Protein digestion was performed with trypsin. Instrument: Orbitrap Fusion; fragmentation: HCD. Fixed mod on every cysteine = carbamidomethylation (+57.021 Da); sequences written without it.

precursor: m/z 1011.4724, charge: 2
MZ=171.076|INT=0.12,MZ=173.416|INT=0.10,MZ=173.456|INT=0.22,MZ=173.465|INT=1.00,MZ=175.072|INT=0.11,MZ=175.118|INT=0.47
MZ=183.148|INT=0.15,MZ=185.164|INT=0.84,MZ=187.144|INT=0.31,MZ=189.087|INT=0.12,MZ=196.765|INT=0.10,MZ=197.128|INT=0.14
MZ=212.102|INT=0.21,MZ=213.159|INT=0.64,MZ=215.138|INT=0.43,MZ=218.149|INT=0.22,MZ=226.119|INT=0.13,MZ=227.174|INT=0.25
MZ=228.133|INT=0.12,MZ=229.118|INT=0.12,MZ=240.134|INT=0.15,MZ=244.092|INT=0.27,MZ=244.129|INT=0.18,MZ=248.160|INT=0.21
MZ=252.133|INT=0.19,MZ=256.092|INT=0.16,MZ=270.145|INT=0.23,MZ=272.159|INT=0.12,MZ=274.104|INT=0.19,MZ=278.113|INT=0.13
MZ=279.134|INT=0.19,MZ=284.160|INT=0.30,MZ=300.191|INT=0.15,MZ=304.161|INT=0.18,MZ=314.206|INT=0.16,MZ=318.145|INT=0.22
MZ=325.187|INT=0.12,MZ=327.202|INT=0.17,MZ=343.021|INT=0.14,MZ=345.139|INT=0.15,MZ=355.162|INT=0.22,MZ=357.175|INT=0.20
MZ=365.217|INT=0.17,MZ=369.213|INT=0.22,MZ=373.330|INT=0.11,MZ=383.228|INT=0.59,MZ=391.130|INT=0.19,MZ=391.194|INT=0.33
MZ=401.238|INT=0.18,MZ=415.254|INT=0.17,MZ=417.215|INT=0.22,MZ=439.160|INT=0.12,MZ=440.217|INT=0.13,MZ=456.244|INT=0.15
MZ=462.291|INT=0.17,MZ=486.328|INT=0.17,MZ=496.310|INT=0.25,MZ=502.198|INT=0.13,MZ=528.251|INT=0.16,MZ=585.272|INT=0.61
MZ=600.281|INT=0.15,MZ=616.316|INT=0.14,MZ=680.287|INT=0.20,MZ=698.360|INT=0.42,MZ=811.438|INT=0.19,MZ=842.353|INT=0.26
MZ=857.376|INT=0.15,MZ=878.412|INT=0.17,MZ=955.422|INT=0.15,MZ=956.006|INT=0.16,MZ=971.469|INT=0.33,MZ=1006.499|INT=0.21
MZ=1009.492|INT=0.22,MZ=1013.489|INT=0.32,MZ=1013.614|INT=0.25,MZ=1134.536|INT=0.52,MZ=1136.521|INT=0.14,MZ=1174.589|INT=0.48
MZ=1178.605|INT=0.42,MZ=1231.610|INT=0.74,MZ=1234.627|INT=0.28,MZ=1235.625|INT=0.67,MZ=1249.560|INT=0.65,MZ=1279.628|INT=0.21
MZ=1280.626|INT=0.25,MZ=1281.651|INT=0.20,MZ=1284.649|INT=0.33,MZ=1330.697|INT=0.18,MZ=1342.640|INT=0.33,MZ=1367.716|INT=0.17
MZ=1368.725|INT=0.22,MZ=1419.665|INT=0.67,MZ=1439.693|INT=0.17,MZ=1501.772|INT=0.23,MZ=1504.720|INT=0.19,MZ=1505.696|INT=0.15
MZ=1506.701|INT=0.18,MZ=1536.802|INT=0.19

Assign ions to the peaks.
175.118 (y1); 304.161 (y2); 391.194 (y3); 528.251 (y4); 585.272 (y5); 698.360 (y6); 811.438 (y7); 971.469 (y8); 1134.536 (y9); 1249.560 (y10); 1419.665 (y12); 213.159 (b2); 327.202 (b3); 456.244 (b4); 185.164 (a2); 318.145 (M[+15.9949]GI internal); 357.175 (LNE internal); 391.130 (NEM[+15.9949] internal)

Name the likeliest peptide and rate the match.
VLNEM[+15.9949]GIDYCIIGHSER [near certain, 99%]

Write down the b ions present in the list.
b2, b3 and b4.

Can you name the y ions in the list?
y1, y2, y3, y4, y5, y6, y7, y8, y9, y10 and y12.

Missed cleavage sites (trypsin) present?
No, none.

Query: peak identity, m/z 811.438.
Identity of m/z 811.438: y7 - the last 7 residues (IIGHSER), charge 1+.